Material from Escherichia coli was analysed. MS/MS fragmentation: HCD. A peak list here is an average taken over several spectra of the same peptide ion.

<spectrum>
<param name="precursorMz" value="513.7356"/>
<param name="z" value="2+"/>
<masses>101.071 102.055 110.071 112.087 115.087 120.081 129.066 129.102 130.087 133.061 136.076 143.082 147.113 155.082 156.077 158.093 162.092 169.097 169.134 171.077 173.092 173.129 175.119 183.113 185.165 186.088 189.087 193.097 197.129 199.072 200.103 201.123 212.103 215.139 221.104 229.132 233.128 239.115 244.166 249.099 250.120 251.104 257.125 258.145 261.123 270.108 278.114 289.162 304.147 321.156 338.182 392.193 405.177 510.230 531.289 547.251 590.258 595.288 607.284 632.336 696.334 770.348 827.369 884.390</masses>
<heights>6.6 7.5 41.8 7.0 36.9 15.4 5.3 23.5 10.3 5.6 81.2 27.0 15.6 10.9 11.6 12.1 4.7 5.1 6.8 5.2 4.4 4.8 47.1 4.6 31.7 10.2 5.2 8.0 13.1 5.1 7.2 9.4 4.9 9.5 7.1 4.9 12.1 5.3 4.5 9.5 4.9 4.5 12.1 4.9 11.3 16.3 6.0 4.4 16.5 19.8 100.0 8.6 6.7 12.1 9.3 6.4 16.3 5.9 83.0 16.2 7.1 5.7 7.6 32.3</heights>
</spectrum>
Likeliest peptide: AAGGYPGDYR [0.99]
Modifications: none
Monoisotopic mass: 1025.4567 Da
Protein: Phosphoribosylamine--glycine ligase (purD, P15640)
Residues: 337-346
Protein's organism: Escherichia coli
Residues whose order the peaks leave open: G7-D8
Labelled peaks: 175.119 -> y1 +R | 338.182 -> y2 +Y | 510.230 -> y4 +GD | 607.284 -> y5 +P | 304.147 -> y5²⁺ | 770.348 -> y6 +Y | 827.369 -> y7 +G | 884.390 -> y8 +G | 143.082 -> b2 +AA | 200.103 -> b3 +G | 257.125 -> b4 +G | 158.093 -> y1-NH3 | 321.156 -> y2-NH3 | 590.258 -> y5-NH3 | 239.115 -> b4-H2O | 115.087 -> a2 | 229.132 -> a4 | 101.071 -> internal AG-CO | 129.066 -> internal AG | 155.082 -> internal PG | 186.088 -> internal AGG | 233.128 -> internal YP-CO | 261.123 -> internal YP | 270.108 -> internal PGD | 278.114 -> internal GGY | 112.087 -> R-NH3 immonium | 136.076 -> Y immonium